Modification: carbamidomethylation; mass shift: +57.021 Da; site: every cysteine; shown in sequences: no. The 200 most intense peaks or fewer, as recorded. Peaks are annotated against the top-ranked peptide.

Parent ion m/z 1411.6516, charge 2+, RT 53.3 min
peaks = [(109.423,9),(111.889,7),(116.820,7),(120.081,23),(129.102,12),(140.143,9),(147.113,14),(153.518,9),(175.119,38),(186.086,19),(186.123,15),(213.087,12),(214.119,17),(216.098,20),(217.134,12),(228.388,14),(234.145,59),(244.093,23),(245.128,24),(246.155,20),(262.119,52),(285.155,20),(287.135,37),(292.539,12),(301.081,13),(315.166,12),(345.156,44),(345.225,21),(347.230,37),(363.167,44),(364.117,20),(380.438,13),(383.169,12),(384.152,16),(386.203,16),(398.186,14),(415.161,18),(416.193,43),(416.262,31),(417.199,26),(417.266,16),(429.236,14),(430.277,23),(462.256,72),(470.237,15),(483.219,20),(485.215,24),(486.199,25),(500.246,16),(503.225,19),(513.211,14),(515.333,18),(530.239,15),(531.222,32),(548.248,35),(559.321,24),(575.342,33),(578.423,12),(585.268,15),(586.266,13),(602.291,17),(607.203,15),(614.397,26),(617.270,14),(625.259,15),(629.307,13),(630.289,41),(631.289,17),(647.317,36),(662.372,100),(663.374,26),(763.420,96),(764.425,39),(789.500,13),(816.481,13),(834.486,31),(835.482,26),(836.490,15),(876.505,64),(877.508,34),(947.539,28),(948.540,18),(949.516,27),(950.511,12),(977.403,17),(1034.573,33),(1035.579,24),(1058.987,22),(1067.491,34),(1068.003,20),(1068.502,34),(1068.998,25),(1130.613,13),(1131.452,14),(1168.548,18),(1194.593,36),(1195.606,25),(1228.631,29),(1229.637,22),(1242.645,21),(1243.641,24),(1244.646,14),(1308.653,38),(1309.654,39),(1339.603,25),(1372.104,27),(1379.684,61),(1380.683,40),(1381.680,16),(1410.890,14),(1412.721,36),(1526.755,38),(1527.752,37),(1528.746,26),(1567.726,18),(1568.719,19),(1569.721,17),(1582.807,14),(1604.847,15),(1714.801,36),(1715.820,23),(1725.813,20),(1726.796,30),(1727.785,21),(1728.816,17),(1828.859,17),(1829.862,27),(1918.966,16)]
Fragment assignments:
- 147.113: y1
- 234.145: y2
- 347.230: y3
- 462.256: y4
- 575.342: y5
- 662.372: y6
- 763.420: y7
- 876.505: y8
- 947.539: y9
- 1034.573: y10
- 1308.653: y12
- 1379.684: y13
- 1526.755: y14
- 1714.801: y16
- 1828.859: y17
- 262.119: b2
- 363.167: b3
- 548.248: b5
- 647.317: b6
- 129.102: y1-H2O
- 345.156: b3-H2O
- 416.193: b4-H2O
- 530.239: b5-H2O
- 531.222: b5-NH3
- 629.307: b6-H2O
- 630.289: b6-NH3
- 977.403: b9-NH3
- 186.086: int. AN
- 186.123: int. NV-CO
- 214.119: int. NV
- 216.098: int. NT
- 285.155: int. ANV
- 287.135: int. NTA
- 315.166: int. NVT
- 386.203: int. TANV
- 417.199: int. TSLD
- 429.236: int. SLDL
- 120.081: imm. F
- 631.289: b6-NH3+i
- 663.374: y6+i
- 764.425: y7+i
- 877.508: y8+i
- 948.540: y9+i
- 1035.579: y10+i
- 1309.654: y12+i
- 1380.683: y13+i
- 1381.680: y13+2i
- 1527.752: y14+i
- 1528.746: y14+2i
- 1829.862: y17+i
Rank 1: FNTANVTDMNGMFANCSALTSLDLSK 0.90
Elemental formula: C118H188N32O42S3
Theoretical neutral mass: 2821.2721 Da
Share of listed intensity explained: 53%
Backbone bonds with an ion: 19 of 25
Measured neutral mass: 2821.289 Da

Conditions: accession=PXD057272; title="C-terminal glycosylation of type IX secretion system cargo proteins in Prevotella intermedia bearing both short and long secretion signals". The origin of the sample is Prevotella intermedia ATCC 25611 = DSM 20706. Conditions of this sample: strain: ATCC 25611; medium: brain-heart infusion and tryptic soy broth with hemin, vitamin K and cysteine; time: 24 h growth. Protease for the digest: trypsin. Spectra from Orbitrap Fusion Lumos.